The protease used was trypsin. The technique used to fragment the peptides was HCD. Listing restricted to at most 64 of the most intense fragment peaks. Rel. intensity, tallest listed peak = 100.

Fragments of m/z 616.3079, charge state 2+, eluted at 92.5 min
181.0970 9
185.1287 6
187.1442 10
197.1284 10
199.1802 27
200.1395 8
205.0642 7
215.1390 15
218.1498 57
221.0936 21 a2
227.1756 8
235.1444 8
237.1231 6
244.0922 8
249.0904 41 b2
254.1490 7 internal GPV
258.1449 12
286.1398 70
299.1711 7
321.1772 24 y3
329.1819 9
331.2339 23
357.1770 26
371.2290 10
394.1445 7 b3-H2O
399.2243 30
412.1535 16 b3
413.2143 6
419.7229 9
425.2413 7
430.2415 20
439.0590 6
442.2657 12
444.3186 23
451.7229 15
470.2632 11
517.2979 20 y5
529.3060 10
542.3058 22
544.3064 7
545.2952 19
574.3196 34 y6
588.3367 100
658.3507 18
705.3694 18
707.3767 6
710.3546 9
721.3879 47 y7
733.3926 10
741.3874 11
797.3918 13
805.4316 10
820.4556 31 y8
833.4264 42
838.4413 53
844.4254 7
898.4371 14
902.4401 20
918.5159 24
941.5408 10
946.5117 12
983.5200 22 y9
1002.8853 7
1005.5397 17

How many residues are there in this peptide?
Residues: 11.

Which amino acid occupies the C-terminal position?
K (lysine).

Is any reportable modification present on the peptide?
Yes, the peptide has oxidation on M1.

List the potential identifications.
M(+15.99)TYVFGPVSSK (0.99)